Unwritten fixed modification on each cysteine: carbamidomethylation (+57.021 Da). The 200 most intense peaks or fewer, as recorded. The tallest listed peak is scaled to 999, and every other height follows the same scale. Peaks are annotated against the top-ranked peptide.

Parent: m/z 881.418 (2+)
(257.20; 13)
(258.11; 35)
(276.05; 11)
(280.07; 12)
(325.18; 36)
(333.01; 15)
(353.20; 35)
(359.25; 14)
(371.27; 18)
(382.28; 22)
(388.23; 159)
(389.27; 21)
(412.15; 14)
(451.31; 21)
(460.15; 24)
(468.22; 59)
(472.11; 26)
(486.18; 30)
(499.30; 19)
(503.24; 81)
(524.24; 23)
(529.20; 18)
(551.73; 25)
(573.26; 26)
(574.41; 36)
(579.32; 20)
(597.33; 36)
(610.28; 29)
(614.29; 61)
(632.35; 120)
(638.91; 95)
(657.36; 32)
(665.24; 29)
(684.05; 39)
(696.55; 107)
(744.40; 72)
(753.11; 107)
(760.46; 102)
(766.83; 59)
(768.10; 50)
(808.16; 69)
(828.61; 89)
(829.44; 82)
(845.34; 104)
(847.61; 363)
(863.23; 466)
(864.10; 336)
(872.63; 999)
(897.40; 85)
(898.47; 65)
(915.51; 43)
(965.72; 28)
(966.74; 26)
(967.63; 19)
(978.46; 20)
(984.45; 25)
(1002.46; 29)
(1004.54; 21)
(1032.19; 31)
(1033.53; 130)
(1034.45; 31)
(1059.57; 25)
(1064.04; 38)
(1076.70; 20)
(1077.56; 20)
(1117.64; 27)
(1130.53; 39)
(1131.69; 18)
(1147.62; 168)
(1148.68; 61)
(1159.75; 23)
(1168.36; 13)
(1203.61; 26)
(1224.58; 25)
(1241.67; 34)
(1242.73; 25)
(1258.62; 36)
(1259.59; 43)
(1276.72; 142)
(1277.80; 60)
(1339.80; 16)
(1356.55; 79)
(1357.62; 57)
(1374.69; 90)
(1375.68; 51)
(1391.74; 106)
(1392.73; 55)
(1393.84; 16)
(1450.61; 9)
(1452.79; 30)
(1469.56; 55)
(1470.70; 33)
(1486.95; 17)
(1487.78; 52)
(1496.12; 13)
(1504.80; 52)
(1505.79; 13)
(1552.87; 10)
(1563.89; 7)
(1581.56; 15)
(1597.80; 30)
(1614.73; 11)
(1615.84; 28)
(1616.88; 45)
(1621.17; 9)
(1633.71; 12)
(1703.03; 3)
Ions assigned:
353.20	b3-H2O
388.23	y3
389.27	y3 isotope
468.22	b4-H2O
503.24	y4
574.41	y9++
597.33	b5-H2O
614.29	y5-H2O
632.35	y5
638.91	y10++
696.55	y11++
753.11	y12++
760.46	y6
847.61	y7
872.63	precursor-H2O++
897.40	b7-H2O
915.51	b7
984.45	b8-H2O
1002.46	b8
1033.53	y8
1034.45	y8 isotope
1147.62	y9
1148.68	y9 isotope
1241.67	b10-H2O
1242.73	b10-H2O isotope
1258.62	y10-H2O
1276.72	y10
1277.80	y10 isotope
1356.55	b11-H2O
1374.69	b11
1375.68	b11 isotope
1391.74	y11
1392.73	y11 isotope
1469.56	b12-H2O
1504.80	y12
1505.79	y12 isotope
1597.80	b13-H2O
Suggested sequence: EQIDENWSKEDLQK [firm]
PTMs: none | Theoretical neutral mass: 1760.8217 Da | Matched intensity: 58% | Backbone bonds with an ion: 10 of 13 | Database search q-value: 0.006 | Protein's organism: Saccharomyces cerevisiae | Precursor neutral mass: 1760.821 Da

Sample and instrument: The analysed material came from Saccharomyces cerevisiae. The study asks whether the histone H3K4 methyltransferase complex SET1C/COMPASS interacts with and methylates the SWI/SNF remodeler subunit Snf2 in vivo. GFP-tagged Snf2 was affinity-purified with GFP nanobodies from wild-type and set1 deletion yeast strains (three biological replicates each, plus untagged controls), and co-purifying proteins and modifications were identified by LC-MS/MS. Experimental condition: material: Snf2-GFP affinity purification; extract: GFP nanobody pull-down, in-gel trypsin digest. Proteins were digested with trypsin. Source instrument: Orbitrap Fusion. Fragments were measured at unit resolution, so match them within 0.5 m/z.